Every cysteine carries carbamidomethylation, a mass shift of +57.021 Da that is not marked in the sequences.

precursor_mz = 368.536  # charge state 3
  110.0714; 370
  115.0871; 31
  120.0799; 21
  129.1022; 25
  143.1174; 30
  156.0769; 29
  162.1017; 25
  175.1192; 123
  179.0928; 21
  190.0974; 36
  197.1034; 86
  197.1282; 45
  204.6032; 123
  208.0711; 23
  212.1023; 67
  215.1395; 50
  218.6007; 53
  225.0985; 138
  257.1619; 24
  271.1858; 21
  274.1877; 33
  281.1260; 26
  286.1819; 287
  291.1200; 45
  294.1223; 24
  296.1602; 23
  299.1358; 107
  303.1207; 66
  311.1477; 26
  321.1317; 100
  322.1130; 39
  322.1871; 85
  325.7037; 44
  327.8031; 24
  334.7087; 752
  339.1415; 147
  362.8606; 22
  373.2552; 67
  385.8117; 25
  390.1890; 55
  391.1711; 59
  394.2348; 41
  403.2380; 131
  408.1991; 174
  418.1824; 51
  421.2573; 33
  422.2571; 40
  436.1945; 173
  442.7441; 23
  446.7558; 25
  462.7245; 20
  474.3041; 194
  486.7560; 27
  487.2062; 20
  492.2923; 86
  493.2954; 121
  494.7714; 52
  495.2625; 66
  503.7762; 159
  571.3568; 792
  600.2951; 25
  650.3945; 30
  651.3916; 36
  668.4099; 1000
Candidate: PNSHPPTVVR, secure, 99%
Molecular formula: C48H78N16O14 | Calculated monoisotopic mass: 1102.5883 Da | Share of listed intensity explained: 80% | Backbone bonds with an ion: 9 of 9 | Protein: Kappa-casein (CSN3, P07498) | Organism: Homo sapiens | Observed mass: 1102.586 Da | Residues the ladder does not order: none
Peak assignments: imm. H (110.07), y1 (175.12), SH-CO internal (197.10), b2 (212.10), b4++ (218.60), SH internal (225.10), y2-NH3 (257.16), y2 (274.19), b3-H2O (281.13), y5++ (286.18), PPT internal (296.16), b3 (299.14), NSH-H2O internal (321.13), y6-H2O++ (325.70), y6++ (334.71), NSH internal (339.14), precursor-NH3+++ (362.86), y3 (373.26), y7-H2O++ (394.23), y7++ (403.24), a4 (408.20), b4-H2O (418.18), b4 (436.19), y8++ (446.76), y4 (474.30), y9-H2O++ (494.77), y9-NH3++ (495.26), y9++ (503.78), y5 (571.36), y6-H2O (650.39), y6 (668.41)

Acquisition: Sample source (organism): Homo sapiens. Fragmentation technique: HCD.